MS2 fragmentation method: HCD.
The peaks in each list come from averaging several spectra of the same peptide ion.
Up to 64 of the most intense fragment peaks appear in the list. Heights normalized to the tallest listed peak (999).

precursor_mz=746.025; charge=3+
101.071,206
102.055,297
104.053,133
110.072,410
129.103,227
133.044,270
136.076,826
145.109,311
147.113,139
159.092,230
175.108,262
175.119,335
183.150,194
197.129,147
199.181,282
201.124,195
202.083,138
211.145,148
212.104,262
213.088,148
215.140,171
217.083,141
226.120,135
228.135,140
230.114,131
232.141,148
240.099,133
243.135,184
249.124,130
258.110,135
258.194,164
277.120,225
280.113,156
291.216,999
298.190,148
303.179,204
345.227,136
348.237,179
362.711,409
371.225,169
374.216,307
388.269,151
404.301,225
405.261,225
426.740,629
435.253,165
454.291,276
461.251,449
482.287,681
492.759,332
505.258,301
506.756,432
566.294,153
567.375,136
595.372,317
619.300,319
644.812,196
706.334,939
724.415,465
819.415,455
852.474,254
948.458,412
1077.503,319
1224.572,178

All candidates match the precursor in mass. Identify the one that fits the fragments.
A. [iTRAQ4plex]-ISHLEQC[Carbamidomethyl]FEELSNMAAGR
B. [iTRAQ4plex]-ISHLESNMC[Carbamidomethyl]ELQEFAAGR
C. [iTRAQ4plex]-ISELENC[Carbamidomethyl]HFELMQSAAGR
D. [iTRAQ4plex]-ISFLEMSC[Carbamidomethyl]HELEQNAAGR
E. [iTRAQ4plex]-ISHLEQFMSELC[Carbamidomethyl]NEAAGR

A
Ion types: b and y; matched: 22 for A, 11 for B, 7 for C, 6 for D and 13 for E.

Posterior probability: 0.99
Labelled peaks: [(175.119, "y1"), (232.141, "y2"), (303.179, "y3"), (374.216, "y4"), (505.258, "y5"), (619.300, "y6"), (706.334, "y7"), (819.415, "y8"), (948.458, "y9"), (1077.503, "y10"), (1224.572, "y11"), (258.194, "b1"), (345.227, "b2"), (482.287, "b3"), (595.372, "b4"), (298.190, "b4 2+"), (724.415, "b5"), (362.711, "b5 2+"), (852.474, "b6"), (426.740, "b6 2+"), (506.756, "b7 2+"), (644.812, "b9 2+"), (454.291, "a3"), (567.375, "a4"), (201.124, "internal LS"), (202.083, "internal SN"), (215.140, "internal LE-CO"), (230.114, "internal EQ-CO"), (240.099, "internal EQ-H2O"), (243.135, "internal LE"), (249.124, "internal FE-CO"), (258.110, "internal EQ"), (277.120, "internal FE"), (101.071, "imm(Q)"), (102.055, "imm(E)"), (104.053, "imm(M)"), (110.072, "imm(H)"), (133.044, "imm(C(cam))"), (145.109, "tag ion")]